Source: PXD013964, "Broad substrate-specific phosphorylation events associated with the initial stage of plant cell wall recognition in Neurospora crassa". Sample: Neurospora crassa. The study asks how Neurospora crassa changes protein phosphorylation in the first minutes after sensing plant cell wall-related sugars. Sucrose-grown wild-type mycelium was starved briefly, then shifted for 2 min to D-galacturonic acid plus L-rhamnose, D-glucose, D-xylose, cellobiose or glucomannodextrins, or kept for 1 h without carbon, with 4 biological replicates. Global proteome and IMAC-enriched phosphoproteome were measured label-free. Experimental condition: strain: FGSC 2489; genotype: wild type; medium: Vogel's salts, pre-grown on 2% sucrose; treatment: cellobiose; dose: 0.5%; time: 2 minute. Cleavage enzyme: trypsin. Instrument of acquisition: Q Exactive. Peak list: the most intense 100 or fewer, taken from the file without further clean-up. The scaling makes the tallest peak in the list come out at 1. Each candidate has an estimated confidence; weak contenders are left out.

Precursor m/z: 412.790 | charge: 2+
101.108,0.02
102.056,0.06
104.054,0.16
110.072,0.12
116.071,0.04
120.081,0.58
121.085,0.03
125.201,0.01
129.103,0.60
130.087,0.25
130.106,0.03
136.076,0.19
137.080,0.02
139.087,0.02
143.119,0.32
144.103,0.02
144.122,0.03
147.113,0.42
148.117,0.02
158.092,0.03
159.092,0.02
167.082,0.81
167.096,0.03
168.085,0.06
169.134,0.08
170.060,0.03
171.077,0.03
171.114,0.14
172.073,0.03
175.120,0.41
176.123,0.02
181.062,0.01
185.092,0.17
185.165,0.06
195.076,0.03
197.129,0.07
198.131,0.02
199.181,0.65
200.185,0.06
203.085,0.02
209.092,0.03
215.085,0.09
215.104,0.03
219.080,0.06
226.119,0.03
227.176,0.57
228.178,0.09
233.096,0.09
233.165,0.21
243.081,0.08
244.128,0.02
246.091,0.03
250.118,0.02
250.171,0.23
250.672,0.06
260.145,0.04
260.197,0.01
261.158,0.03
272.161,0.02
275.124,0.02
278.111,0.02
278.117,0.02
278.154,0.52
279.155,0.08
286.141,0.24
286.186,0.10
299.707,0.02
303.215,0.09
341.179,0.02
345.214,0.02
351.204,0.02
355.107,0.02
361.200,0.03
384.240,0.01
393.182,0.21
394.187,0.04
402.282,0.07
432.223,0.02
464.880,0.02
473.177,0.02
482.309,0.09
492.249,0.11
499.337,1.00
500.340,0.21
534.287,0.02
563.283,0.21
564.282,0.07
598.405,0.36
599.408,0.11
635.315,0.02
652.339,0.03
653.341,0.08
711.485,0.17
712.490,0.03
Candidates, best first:
#1 ILVPVKR, probability 0.99
Elemental formula: C39H73N11O8; Calculated monoisotopic mass: 823.5644 Da; Explained intensity: 38%; Bond coverage: 6 of 6; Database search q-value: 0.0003; From protein: Probable electron transfer flavoprotein subunit beta (NCU07733, Q7S8Q8); Species: Neurospora crassa; Order taken from the database: none
Matched peaks:
mz,ion
499.337,y4
199.181,a2
227.176,b2
175.120,y1
598.405,y5
250.171,y4^2
500.340,y4 iso1
711.485,y6
599.408,y5 iso1
286.186,y2-17
482.309,y4-17
228.178,b2 iso1
303.215,y2
402.282,y3
250.672,y4^2 iso1
200.185,a2 iso1
158.092,y1-17
712.490,y6 iso1
299.707,y5^2
176.123,y1 iso1
101.108,Imm-K